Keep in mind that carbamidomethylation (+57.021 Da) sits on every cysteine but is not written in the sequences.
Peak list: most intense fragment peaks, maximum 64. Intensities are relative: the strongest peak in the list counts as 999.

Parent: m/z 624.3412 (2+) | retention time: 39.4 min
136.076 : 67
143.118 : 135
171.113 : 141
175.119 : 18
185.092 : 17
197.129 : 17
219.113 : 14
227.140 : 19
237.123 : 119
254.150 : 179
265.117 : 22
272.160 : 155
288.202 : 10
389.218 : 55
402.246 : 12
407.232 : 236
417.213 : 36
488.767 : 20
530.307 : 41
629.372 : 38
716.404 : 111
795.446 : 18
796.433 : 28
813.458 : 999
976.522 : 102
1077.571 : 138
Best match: AVTYPSVQNLR (high)
PTMs: none; Formula: C55H90N16O17; Monoisotopic mass: 1246.6670 Da; Precursor error: +0.7 ppm; Backbone bonds with an ion: 9 of 10; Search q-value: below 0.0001; Protein: tRNA(His) guanylyltransferase (SMACR_05003, A0A8S9A307)
Peaks accounted for:
136.076 : 67 [immonium Y]
143.118 : 135 [a(2)]
171.113 : 141 [b(2)]
175.119 : 18 [y(1)]
185.092 : 17 [int PS]
197.129 : 17 [?]
219.113 : 14 [?]
227.140 : 19 [?]
237.123 : 119 [int TY-CO]
254.150 : 179 [b(3)-H2O]
265.117 : 22 [int TY]
272.160 : 155 [b(3)]
288.202 : 10 [y(2)]
389.218 : 55 [?]
402.246 : 12 [y(3)]
407.232 : 236 [y(7)(2+)]
417.213 : 36 [b(4)-H2O]
488.767 : 20 [y(8)(2+)]
530.307 : 41 [y(4)]
629.372 : 38 [y(5)]
716.404 : 111 [y(6)]
795.446 : 18 [y(7)-H2O]
796.433 : 28 [y(7)-NH3]
813.458 : 999 [y(7)]
976.522 : 102 [y(8)]
1077.571 : 138 [y(9)]

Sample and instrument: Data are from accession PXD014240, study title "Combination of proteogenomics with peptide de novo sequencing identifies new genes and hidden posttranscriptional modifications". organism=Sordaria macrospora. The sample: strain: R19027 (wild type); genotype: wild type; genome: PRJNA391581; material: mycelium; time: 7 days; medium: BMM liquid medium; method: trypsin digestion, pH 8. The enzyme used for digestion was trypsin.